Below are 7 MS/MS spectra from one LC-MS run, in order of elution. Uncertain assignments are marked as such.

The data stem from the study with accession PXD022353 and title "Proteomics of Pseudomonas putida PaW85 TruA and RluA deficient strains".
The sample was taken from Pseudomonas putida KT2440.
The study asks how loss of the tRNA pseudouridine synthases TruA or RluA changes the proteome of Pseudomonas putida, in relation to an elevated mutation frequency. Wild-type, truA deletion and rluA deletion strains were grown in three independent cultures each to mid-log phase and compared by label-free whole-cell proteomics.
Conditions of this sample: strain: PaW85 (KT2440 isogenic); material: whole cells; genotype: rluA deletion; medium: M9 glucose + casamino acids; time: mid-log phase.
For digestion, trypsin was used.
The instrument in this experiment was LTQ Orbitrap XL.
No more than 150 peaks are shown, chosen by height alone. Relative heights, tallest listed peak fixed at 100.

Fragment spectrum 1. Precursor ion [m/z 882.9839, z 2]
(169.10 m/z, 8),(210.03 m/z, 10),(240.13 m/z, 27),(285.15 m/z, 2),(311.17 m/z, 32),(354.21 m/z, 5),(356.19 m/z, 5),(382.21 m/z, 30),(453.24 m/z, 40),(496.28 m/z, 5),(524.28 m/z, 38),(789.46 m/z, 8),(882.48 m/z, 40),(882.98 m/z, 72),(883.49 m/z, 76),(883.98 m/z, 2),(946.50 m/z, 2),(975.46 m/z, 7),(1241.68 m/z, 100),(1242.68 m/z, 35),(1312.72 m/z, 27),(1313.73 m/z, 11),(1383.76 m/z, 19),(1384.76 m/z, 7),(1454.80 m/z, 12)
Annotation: {"946.50": "y9+", "1241.68": "y12+ +PVV", "1312.72": "y13+ +A", "1383.76": "y14+ +A", "1454.80": "y15+ +A", "169.10": "b2+ +PA", "240.13": "b3+ +A", "311.17": "b4+ +A", "382.21": "b5+ +A", "453.24": "b6+ +A", "524.28": "b7+ +A", "354.21": "a5+", "496.28": "a7+", "882.98": "precursor++", "285.15": "int. AAAA", "883.49": "precursor++ iso1", "883.98": "precursor++ iso2", "1242.68": "y12+ iso1", "1313.73": "y13+ iso1", "1384.76": "y14+ iso1"}
Shortlist:
1) PAAAAAAPVVVAAGDRTEK (prob. 90%)
Modified residues: none; Neutral mass: 1763.953 Da

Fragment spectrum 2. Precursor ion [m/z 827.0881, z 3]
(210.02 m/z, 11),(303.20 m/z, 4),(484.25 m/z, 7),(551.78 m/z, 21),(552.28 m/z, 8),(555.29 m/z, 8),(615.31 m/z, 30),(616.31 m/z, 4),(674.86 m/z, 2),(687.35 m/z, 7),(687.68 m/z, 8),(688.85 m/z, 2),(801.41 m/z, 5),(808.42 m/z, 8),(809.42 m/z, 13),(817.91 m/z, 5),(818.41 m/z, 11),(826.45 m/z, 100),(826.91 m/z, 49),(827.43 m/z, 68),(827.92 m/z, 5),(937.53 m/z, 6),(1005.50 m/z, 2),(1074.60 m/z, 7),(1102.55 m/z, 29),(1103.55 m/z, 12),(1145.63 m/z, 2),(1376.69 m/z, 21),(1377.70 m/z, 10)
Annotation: {"615.31": "y6+", "801.41": "y8+ +SV", "1005.50": "y10+ +GF", "1102.55": "y11+ +P", "551.78": "y11++", "1376.69": "b13+", "688.85": "b13++", "552.28": "y11++ iso1", "616.31": "y6+ iso1", "1103.55": "y11+ iso1", "1377.70": "b13+ iso1"}
Shortlist:
1) KKGFVQC[+57.0215]GVSDGLPGFSVPDAQGK with an M+1 precursor (prob. 60%)
Neutral mass: 2478.242 Da (M+1 peak)

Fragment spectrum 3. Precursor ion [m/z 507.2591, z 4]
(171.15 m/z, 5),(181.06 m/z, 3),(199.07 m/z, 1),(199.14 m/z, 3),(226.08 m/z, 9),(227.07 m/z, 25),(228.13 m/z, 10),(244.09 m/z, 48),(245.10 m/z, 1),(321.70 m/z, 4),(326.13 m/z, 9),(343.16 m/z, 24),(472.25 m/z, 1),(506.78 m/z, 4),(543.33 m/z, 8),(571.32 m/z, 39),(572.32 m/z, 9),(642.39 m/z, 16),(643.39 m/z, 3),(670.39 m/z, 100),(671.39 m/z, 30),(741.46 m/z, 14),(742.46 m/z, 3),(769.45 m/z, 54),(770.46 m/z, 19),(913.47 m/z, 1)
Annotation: {"913.47": "y8+"}
Shortlist:
1) GELGEAEVVLDAVKSDEHK with an M+1 precursor (prob. 40%)
Neutral mass: 2025.007 Da (M+1 peak)

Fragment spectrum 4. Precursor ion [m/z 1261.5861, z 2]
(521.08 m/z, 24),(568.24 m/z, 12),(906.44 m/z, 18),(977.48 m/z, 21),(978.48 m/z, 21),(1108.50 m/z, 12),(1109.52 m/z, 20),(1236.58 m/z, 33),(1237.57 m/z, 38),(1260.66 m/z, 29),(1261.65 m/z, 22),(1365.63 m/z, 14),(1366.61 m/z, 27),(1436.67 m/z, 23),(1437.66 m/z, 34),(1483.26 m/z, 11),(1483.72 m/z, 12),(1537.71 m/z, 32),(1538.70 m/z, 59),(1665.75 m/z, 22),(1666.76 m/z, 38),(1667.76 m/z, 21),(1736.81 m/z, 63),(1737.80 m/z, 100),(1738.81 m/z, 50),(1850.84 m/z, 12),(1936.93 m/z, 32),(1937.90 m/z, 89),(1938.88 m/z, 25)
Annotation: {"906.44": "y8+", "977.48": "y9+ +A", "1236.58": "y12+ +GAM", "1365.63": "y13+ +E", "1436.67": "y14+ +A", "1537.71": "y15+ +T", "1666.76": "y16+ +Q[+0.9840]", "1737.80": "y17+ +A", "1937.90": "y19+ +SI", "568.24": "b6-NH3+", "978.48": "y9+ iso1", "1237.57": "y12+ iso1", "1437.66": "y14+ iso1", "1538.70": "y15+ iso1", "1667.76": "y16+ iso1", "1738.81": "y17+ iso1"}
Shortlist:
1) NANDGISIAQ[+0.9840]TAEGAMATSGNIMQR (prob. 35%)
2) NANDGISIAQTAEGAMATSGN[+0.9840]IMQR (prob. 15%)
3) NANDGISIAQTAEGAMATSGNIMQ[+0.9840]R (prob. 10%)
Neutral mass: 2521.158 Da

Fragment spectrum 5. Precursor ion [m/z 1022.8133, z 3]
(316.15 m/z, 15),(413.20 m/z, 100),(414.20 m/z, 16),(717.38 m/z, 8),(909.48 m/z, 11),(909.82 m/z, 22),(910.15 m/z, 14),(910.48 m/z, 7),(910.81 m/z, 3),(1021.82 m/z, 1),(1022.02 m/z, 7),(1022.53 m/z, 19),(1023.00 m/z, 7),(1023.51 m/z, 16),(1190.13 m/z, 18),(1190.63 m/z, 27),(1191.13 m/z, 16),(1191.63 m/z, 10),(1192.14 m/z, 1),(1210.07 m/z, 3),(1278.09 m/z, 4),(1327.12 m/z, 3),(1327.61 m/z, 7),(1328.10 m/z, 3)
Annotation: {"316.15": "y3+ +PAE", "413.20": "y4+ +P", "717.38": "b6+", "1327.12": "b23++", "414.20": "y4+ iso1"}
Shortlist:
1) KFLQAEMDKFFAGEEYAQAEGYVPPAE with an M+1 precursor (prob. 40%)
2) KFLLAEM[+15.9949]DKFFAGEEYAQAEGYVPPAE (prob. 20%)
Neutral mass: 3065.418 Da (M+1 peak)

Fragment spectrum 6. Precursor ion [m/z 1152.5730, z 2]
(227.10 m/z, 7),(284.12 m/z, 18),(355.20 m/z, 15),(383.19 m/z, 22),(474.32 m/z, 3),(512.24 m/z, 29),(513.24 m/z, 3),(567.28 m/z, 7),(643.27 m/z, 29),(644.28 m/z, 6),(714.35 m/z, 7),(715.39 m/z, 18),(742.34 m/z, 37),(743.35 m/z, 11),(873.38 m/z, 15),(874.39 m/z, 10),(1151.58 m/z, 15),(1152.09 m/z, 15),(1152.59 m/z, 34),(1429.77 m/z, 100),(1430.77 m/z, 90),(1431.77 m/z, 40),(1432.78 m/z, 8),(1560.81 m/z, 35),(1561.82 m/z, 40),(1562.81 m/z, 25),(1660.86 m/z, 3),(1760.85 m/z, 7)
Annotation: {"474.32": "y4+", "227.10": "b2+ +PE", "284.12": "b3+ +G", "383.19": "b4+ +V", "512.24": "b5+ +E", "643.27": "b6+ +M", "742.34": "b7+ +V", "873.38": "b8+ +M", "355.20": "a4+", "714.35": "a7+", "513.24": "b5+ iso1", "644.28": "b6+ iso1", "743.35": "b7+ iso1", "874.39": "b8+ iso1"}
Shortlist:
1) PEGVEMVMPGDNVQM[+15.9949]TVTLIK (prob. 90%)
Modified residues: oxidation on M15; Neutral mass: 2303.131 Da

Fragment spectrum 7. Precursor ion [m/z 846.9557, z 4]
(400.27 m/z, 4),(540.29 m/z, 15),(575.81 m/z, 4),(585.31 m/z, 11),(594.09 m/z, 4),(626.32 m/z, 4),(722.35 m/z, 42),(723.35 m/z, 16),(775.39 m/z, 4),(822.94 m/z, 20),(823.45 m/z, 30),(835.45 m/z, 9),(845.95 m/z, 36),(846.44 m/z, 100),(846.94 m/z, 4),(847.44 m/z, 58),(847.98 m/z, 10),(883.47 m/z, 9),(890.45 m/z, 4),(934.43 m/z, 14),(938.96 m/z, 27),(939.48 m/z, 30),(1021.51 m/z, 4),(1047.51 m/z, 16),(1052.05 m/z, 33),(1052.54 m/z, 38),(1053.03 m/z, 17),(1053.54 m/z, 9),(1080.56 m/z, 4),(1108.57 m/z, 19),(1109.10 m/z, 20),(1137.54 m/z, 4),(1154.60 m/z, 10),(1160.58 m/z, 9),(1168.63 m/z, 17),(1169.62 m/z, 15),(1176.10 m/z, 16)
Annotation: {"400.27": "y3+ +KPR", "822.94": "y14++", "1052.05": "y18++", "1108.57": "y19++ +I", "883.47": "b9+", "1168.63": "b12+ +LTA", "1080.56": "b11-NH3+", "540.29": "b11-H2O++", "575.81": "b12-H2O++", "890.45": "b18-NH3++", "823.45": "y14++ iso1", "1052.54": "y18++ iso1"}
Shortlist:
1) GVSRPTVADLTAISEELGVSTAYFYKLDKPR with an M+1 precursor (prob. 60%)
Neutral mass: 3383.794 Da (M+1 peak)